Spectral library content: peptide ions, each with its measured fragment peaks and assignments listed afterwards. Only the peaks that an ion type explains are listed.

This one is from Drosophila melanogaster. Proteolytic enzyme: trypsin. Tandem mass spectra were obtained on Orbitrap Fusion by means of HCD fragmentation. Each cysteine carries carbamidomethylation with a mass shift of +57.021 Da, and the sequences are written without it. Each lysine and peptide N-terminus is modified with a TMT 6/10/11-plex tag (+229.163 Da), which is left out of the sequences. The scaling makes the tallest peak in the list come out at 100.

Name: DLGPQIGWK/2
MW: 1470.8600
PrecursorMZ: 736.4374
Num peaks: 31
159.0915 6 immonium W
226.1181 13 internal PQ
230.1695 86 cleaved tag
283.1395 7 internal GPQ
339.2017 3 internal PQI
345.1964 100 b1
376.2749 52 y1
396.2233 7 internal LGPQ
430.2856 28 a2
458.2804 38 b2
487.3064 3 a3
515.3021 48 b3
562.3542 26 y2
612.3545 8 b4
619.3755 81 y3
712.4171 25 a5
722.4024 2 b5-H2O
727.4309 4 precursor-H2O++
727.9254 5 precursor-NH3++
732.4595 33 y4
740.4130 60 b5
825.5023 20 a6
843.4918 9 y5-NH3
853.4966 27 b6
860.5217 5 y5
910.5179 22 b7
957.5704 32 y6
1014.5916 33 y7
1068.6011 11 a8
1096.5970 9 b8
1127.6752 20 y8
Confidence in the match: 99%

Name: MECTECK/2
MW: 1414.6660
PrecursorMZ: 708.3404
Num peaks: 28
133.0429 2 immonium C(cam)
230.1696 100 cleaved tag
262.0853 1 internal CT
290.0796 2 internal EC
333.2151 17 a1
361.2100 21 b1
376.2752 16 y1
462.2581 11 a2
490.2527 24 b2
536.3060 28 y2
622.2889 10 a3
647.3386 2 y3-H2O
650.2834 17 b3
665.3488 15 y3
699.3348 5 precursor-H2O++
699.8281 2 precursor-NH3++
723.3362 9 a4
751.3297 11 b4
766.3954 14 y4
852.3784 9 a5
862.3633 2 b5-H2O
880.3737 22 b5
908.4134 1 y5-H2O
926.4266 17 y5
1012.4084 8 a6
1037.4573 5 y6-H2O
1040.4041 8 b6
1055.4694 19 y6
Confidence in the match: 99%

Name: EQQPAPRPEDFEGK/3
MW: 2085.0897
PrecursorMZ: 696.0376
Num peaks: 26
112.0868 19 immonium R-NH3
230.1696 100 cleaved tag
331.2178 13 a1
359.2118 27 b1
376.2751 37 y1
433.2976 39 y2
459.2760 11 a2
487.2709 30 b2
518.7892 11 b7++
519.2912 14 b7++ isotope
562.3392 11 y3
587.3342 15 a3
597.3212 26 b3-H2O
615.3301 65 b3
631.8387 10 b9++
689.3504 38 b10++
689.8514 57 b10++ isotope
709.4061 29 y4
712.3844 10 b4
736.3907 25 y11++
736.8921 37 y11++ isotope
783.4203 34 b5
824.4339 22 y5
855.9399 11 y13-NH3++
1050.5327 32 y7
1051.5361 38 y7 isotope
Confidence in the match: 99%